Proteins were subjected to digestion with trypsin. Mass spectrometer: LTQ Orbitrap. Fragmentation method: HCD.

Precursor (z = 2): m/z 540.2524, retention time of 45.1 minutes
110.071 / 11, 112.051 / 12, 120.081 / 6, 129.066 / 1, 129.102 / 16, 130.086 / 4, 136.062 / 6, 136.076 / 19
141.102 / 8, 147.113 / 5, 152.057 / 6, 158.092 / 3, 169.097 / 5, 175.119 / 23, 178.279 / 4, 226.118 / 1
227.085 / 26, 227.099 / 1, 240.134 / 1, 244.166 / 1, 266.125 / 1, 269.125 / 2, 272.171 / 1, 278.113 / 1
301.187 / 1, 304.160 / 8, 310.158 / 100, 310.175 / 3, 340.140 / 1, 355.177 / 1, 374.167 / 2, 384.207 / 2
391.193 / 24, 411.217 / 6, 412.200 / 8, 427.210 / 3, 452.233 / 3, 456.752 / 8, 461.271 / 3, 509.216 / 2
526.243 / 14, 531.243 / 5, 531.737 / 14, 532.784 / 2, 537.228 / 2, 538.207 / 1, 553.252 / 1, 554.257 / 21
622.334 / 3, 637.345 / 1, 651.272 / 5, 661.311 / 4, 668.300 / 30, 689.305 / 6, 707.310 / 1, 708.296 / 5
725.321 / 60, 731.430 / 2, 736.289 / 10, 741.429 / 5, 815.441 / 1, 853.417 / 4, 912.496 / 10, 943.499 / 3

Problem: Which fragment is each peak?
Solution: 175.119 is y(1), 304.160 is y(2), 391.193 is y(3), 554.257 is y(4), 668.300 is y(5), 725.321 is y(6), 412.200 is b(2), 526.243 is b(3), 689.305 is b(4), 158.092 is y(1)-17, 374.167 is y(3)-17, 537.228 is y(4)-17, 651.272 is y(5)-17, 707.310 is y(6)-18, 708.296 is y(6)-17, 509.216 is b(3)-17, 384.207 is a(2), 661.311 is a(4), 531.243 is p-18^2, 531.737 is p-17^2, 278.113 is internal NY, 136.076 is Y immonium

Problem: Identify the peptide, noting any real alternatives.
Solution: K[+226.0776]GNYSER (90%)

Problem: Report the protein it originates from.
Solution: Histone H2A type 1-B (H2ac4, C0HKE1), residues 37 to 43 (other genes whose proteins hold it: 4).

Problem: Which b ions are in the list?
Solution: b2, b3 and b4.

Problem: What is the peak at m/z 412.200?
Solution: The peak at m/z 412.200 belongs to b(2), i.e. the first 2 residues (KG), charge 1+.